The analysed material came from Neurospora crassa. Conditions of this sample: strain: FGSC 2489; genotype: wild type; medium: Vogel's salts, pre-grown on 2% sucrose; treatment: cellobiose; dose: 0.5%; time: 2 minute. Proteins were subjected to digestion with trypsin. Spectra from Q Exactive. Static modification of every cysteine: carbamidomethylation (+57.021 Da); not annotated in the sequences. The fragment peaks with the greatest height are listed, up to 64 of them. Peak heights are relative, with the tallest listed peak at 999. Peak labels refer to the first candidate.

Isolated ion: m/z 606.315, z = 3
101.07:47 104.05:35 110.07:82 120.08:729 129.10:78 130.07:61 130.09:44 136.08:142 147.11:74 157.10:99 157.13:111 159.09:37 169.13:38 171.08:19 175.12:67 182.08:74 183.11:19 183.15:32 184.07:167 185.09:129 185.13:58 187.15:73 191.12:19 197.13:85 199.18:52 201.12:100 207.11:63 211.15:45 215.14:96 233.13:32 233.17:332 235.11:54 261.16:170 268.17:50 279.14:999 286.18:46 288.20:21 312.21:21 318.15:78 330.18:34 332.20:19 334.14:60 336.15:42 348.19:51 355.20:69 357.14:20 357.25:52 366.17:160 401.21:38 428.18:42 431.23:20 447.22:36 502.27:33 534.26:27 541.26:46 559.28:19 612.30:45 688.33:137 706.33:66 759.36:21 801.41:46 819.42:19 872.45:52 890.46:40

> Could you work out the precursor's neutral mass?
By the relation M = (m/z − 1.00728) × 3, M is 1815.923 Da.

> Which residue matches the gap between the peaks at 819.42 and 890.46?
It works out to 71.04, which fits alanine (A) (residue mass 71.04).

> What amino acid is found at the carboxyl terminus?
Y (tyrosine).

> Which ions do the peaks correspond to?
279.14 is y2, 120.08 is immonium F, 233.17 is a2, 261.16 is b2, 366.17 is y3, 136.08 is immonium Y, 688.33 is b7-H2O, 185.09 is int. SP, 157.13 is int. IA-CO, 201.12 is int. IS, 157.10 is int. SP-CO, 215.14 is int. TI, 197.13 is int. TI-H2O, 318.15 is int. TSF-H2O, 182.08 is y1, 187.15 is int. TI-CO, 706.33 is b7, 207.11 is int. SF-CO, 334.14 is int. FAD, 185.13 is int. IA, 235.11 is int. SF, 872.45 is b9-H2O, 348.19 is int. SFI, 268.17 is int. ATI-H2O, 286.18 is int. ATI, 801.41 is b8-H2O, 336.15 is int. TSF, 890.46 is b9, 447.22 is b4, 330.18 is int. SFI-H2O, 534.26 is b5, 819.42 is b8, 332.20 is b3, 183.11 is int. IS-H2O

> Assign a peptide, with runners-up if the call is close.
1) LFADSATIALTSFISPY (prob. 99%)